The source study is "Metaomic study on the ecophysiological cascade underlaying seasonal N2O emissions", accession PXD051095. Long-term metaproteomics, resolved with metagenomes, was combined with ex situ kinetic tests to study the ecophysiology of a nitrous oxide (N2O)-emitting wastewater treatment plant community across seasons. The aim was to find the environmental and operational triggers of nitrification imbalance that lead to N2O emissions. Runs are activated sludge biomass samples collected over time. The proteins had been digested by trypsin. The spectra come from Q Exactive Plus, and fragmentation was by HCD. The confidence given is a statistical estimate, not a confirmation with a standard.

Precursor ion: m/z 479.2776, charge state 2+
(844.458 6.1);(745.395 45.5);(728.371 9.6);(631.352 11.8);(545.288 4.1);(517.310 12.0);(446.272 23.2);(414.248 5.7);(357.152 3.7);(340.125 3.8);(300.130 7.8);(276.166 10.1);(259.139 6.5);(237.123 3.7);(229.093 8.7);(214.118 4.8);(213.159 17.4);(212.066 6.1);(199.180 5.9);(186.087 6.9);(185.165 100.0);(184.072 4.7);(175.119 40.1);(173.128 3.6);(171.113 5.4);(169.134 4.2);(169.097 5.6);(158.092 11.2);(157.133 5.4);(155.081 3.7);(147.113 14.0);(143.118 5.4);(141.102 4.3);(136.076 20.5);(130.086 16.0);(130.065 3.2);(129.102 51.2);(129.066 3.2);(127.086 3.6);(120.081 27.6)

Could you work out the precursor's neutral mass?
956.541 Da [(m/z − 1.00728) × 2].

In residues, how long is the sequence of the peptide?
9 residues in total.

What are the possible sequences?
LVNNAGITR, almost certain, 99%

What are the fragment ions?
185.165 a2
745.395 y7
175.119 y1
446.272 y4
213.159 b2
517.310 y5
631.352 y6
158.092 y1-NH3
276.166 y2
728.371 y7-NH3
229.093 int(NN)
300.130 int(NNA)
186.087 int(NA)
259.139 y2-NH3
844.458 y8
143.118 int(GI-CO)
171.113 int(GI)
214.118 int(VN)
357.152 int(NNAG)
129.066 int(AG)

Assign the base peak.
The peak at m/z 185.165 is assigned to a2, which represents the first 2 residues (LV), charge 1+, minus CO.

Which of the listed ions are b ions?
b2.

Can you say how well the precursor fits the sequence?
The calculated m/z equals 479.2774; accordingly, the error equals +0.3 ppm.

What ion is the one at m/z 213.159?
m/z 213.159 is due to b2, that is, the first 2 residues (LV), charge 1+.